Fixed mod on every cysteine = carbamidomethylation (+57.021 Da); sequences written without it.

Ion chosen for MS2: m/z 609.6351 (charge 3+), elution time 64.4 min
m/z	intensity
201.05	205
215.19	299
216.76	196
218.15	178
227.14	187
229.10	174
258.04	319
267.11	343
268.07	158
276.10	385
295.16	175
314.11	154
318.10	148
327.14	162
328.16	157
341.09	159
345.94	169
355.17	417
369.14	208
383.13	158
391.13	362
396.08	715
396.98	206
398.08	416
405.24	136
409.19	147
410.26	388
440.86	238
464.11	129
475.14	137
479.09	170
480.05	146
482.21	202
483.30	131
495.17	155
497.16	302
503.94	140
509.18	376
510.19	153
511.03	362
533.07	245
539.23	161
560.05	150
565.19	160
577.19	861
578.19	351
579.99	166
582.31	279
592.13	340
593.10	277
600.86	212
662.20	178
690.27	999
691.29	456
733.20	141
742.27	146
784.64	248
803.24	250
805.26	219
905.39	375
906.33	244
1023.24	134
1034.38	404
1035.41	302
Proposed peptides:
  AVFFDLDDTLLWDEK (99%)
Modified residues: none
Theoretical neutral mass: 1825.8774 Da
Explained intensity: 23%
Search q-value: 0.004
Source protein: Phosphoserine phosphatase (serB, P94512)
Species: Bacillus subtilis
Explained peaks:
* 276.10 = y2
* 318.10 = b3
* 391.13 = y3
* 577.19 = y4
* 578.19 = y4 13C
* 690.27 = y5
* 691.29 = y5 13C
* 803.24 = y6

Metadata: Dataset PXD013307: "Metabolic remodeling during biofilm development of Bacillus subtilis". The sample analysed here came from Bacillus subtilis subsp. subtilis NCIB 3610 = ATCC 6051 = DSM 10. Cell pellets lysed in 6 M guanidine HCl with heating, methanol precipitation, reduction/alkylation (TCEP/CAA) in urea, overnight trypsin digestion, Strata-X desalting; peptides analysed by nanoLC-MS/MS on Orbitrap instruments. Conditions of this sample: strain: NCIB 3610; material: pellicle biofilm cells; time: 32 h. Enzyme: trypsin. Fragmentation was done with HCD. The fragment scans are low resolution (about ±0.5 m/z).